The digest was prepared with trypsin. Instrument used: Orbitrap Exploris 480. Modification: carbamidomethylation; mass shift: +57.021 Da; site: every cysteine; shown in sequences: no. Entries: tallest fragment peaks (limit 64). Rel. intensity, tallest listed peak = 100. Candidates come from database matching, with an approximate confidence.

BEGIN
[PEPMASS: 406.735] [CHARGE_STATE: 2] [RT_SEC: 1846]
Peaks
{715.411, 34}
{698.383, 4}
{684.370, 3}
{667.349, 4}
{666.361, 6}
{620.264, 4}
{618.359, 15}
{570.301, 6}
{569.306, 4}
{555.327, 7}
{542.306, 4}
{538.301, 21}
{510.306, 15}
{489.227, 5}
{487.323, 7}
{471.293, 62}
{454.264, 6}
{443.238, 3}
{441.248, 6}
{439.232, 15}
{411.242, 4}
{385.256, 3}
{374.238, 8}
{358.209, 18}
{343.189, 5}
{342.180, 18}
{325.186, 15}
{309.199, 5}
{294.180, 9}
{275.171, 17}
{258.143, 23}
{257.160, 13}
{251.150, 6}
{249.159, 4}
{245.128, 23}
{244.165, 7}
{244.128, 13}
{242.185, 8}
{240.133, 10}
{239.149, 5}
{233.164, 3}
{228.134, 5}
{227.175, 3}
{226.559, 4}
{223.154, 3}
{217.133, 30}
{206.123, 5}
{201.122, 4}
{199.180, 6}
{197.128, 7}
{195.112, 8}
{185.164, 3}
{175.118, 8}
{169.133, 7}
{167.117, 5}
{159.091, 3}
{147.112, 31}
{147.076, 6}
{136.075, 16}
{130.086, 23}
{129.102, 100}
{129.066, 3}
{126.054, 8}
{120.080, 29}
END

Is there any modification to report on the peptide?
No, none to report.

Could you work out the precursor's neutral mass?
Neutral mass: 811.455 Da; formula: (m/z − 1.00728) × 2.

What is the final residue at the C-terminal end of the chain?
Lysine, written K.

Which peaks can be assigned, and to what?
147.112 (y(1) +K); 275.171 (y(2) +Q); 374.238 (y(3) +V); 471.293 (y(4) +P); 618.359 (y(5) +F); 715.411 (y(6) +P); 358.209 (y(6)²⁺); 195.112 (b(2) +PP); 342.180 (b(3) +F); 439.232 (b(4) +P); 538.301 (b(5) +V); 666.361 (b(6) +Q); 129.102 (y(1)-H2O); 130.086 (y(1)-NH3); 257.160 (y(2)-H2O); 258.143 (y(2)-NH3); 454.264 (y(4)-NH3); 698.383 (y(6)-NH3); 167.117 (a(2)); 510.306 (a(5)); 169.133 (internal PV-CO); 197.128 (internal PV); 217.133 (internal PF-CO); 228.134 (internal VQ); 245.128 (internal PF); 325.186 (internal PVQ); 441.248 (internal PFPV); 569.306 (internal PFPVQ); 120.080 (immonium F)

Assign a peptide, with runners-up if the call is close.
PPFPVQK
Match probability: 99%
Other contenders: -